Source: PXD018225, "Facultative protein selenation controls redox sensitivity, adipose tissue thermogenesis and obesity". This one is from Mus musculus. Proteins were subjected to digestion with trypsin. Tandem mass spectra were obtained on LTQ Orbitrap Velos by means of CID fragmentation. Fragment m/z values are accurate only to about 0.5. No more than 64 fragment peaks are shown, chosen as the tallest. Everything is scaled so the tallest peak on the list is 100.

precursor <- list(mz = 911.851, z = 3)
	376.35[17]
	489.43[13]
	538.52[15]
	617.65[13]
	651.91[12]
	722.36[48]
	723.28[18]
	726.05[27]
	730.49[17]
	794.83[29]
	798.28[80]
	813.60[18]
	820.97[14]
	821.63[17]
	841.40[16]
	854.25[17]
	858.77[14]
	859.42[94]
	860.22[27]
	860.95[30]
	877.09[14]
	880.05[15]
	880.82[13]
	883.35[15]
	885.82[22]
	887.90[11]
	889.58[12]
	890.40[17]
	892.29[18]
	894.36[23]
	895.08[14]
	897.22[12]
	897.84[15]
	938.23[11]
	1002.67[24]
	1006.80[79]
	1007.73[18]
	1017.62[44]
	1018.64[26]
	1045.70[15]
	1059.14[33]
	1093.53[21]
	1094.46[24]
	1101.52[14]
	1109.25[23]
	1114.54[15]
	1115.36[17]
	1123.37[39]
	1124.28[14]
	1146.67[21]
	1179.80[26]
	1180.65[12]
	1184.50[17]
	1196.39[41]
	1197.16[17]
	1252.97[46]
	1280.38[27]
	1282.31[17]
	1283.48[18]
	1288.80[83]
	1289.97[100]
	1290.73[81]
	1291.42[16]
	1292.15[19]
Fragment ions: y1 +K[TMT6plex] = 376.35 | y2 +I = 489.43 | y4 +LQ = 730.49 | y5 +E = 859.42 | y7 +AS = 1017.62 | y8 +E = 1146.67 | y10^2 +K[TMT6plex]H = 820.97 | y13^2 +LEE = 1006.80 | y16^2 +YTD = 1196.39 | b4 = 722.36 | b7 +LEE = 1093.53 | b8^2 +K[TMT6plex] = 726.05 | b11^2 +HEA = 894.36 | b12^2 +S = 938.23 | b13^2 +E = 1002.67 | b14^2 +L = 1059.14 | b15^2 +Q = 1123.37 | b16^2 +I = 1179.80 | b4 iso1 = 723.28 | y7 iso1 = 1018.64
Peptide: [TMT6plex]-LYTDLEEK[TMT6plex]HEASELQIK[TMT6plex], very strong
PTMs: a TMT 6/10/11-plex tag on the N-terminus, a TMT 6/10/11-plex tag on K8 and a TMT 6/10/11-plex tag on K17 | Theoretical neutral mass: 2732.5205 Da | Bonds covered: 12 of 16 | Precursor neutral mass: 2732.531 Da | Residues the ladder does not order: Y2-D4, L5-E7